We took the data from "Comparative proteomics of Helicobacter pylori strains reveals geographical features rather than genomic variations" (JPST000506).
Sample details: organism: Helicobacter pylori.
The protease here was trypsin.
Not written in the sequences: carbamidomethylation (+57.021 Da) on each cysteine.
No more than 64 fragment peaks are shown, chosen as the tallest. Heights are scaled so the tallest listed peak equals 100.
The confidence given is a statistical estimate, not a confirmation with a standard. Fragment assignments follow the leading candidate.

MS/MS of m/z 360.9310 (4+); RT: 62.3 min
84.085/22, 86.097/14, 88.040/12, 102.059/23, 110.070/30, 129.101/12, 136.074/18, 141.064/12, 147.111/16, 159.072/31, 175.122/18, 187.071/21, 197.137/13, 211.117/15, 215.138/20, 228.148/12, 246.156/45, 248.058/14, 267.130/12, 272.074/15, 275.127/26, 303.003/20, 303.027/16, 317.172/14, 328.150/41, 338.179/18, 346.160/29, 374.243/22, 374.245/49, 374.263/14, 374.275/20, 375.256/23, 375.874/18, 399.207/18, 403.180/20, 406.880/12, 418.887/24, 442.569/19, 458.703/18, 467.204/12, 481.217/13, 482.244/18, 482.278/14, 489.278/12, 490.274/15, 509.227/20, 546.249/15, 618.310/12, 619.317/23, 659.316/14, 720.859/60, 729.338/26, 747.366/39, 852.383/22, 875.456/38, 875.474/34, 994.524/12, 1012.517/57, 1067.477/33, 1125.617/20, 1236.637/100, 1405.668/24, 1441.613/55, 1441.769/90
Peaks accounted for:
ion	m/z
y1 +K	147.111
y3 +AR	374.245
y4 +D	489.278
y5 +E	618.310
y6 +E	747.366
y7 +K	875.456
y8 +H	1012.517
y8 3+	338.179
y9 +L	1125.617
y9 3+	375.874
y10 3+ +E	418.887
y11 3+ +A	442.569
b2 +DA	187.071
b9	1067.477
y1-H2O	129.101
y8-H2O	994.524
y10-H2O	1236.637
y10-NH3 2+	619.317
a1	88.040
parent 2+	720.859
imm L/I	86.097
imm H	110.070
Candidate sequences:
- DAELHKEEDARK (confidence 99%)
PTMs: none
Elemental formula: C59H97N19O23
Calculated mass: 1439.7005 Da
Mass error: -3.9 ppm
Explained intensity: 41%
Precursor neutral mass: 1439.695 Da
Residues whose order the peaks leave open: A10-R11